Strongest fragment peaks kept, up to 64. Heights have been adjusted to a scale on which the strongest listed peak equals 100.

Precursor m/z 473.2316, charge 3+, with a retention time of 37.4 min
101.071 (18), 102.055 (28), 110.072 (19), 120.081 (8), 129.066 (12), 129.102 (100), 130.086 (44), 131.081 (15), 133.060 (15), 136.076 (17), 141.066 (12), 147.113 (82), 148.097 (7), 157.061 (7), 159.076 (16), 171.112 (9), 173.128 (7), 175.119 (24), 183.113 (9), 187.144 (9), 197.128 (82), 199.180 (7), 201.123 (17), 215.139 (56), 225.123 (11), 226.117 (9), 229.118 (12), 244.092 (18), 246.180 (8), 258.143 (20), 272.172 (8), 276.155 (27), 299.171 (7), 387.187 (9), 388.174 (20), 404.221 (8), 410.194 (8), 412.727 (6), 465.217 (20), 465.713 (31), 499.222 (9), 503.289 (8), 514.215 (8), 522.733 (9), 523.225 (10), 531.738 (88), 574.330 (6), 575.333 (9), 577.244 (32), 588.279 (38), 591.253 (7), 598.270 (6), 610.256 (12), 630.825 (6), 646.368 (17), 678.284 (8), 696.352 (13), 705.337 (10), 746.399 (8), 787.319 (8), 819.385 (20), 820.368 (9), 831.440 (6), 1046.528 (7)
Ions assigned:
101.07 → immonium Q
102.06 → a1
129.10 → y1-H2O
130.09 → y1-NH3
147.11 → y1
201.12 → int(LD-CO)
215.14 → a2
225.12 → b2-H2O
229.12 → int(LD)
244.09 → int(DQ)
258.14 → y2-H2O
276.16 → y2
387.19 → y3-H2O
388.17 → y3-NH3
410.19 → y7++
465.22 → y8-H2O++
465.71 → y8-NH3++
522.73 → y9-H2O++
523.23 → y9-NH3++
531.74 → y9++
577.24 → y5
588.28 → y10++
705.34 → y6
819.39 → y7
Match: ELLDQNKGDEEK
ID confidence: confident, 99%
Molecular formula: C58H96N16O25
Calculated mass: 1416.6733 Da
Precursor mass error: -0.2 ppm
Explained intensity: 61%
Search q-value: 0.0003
Observed mass: 1416.673 Da
Residues the ladder does not order: E1-L2, D4-Q5, G8-E10

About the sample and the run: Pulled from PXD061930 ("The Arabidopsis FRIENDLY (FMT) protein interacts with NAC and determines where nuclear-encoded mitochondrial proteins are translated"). Sample organism: Arabidopsis thaliana. Sample conditions: material: seedlings; time: 8 days growth, 6 h biotin labelling; medium: liquid medium; extract: streptavidin-purified biotinylated proteins, on-bead trypsin digest. Proteolysis: trypsin. MS instrument: Q Exactive Plus.